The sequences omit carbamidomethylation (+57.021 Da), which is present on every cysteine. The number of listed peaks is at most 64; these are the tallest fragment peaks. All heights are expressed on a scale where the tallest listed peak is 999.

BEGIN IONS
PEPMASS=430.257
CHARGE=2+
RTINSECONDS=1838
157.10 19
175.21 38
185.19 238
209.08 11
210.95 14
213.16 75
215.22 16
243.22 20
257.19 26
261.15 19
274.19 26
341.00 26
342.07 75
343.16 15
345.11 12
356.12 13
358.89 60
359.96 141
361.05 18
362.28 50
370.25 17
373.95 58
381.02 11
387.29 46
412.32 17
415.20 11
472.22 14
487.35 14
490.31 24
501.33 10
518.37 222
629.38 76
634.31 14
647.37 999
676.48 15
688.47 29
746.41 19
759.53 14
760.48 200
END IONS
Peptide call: VIEMIVR
Confidence: very high
Mods: none
Neutral mass: 858.499 Da
Order not shown by the fragments: none
Identified fragments:
- 175.21: y(1)
- 274.19: y(2)
- 387.29: y(3)
- 518.37: y(4)
- 647.37: y(5)
- 760.48: y(6)
- 213.16: b(2)
- 342.07: b(3)
- 257.19: y(2)-NH3
- 629.38: y(5)-H2O
- 185.19: a(2)

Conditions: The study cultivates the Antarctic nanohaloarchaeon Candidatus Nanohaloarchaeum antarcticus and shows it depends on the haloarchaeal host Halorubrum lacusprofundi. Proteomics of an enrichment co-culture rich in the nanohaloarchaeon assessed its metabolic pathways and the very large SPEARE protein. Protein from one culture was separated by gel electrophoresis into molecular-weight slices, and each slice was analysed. Sample conditions: run type: fraction series; organism: Candidatus Nanohaloarchaeum antarcticus with Halorubrum lacusprofundi (enrichment co-culture); material: cells (whole cell protein extract); extract: SDS-PAGE gel slice, in-gel trypsin digest; fraction: gel slice 95-175 kDa. Digest: trypsin. The instrument was Orbitrap Fusion Lumos. Fragment tolerance: 0.5 m/z.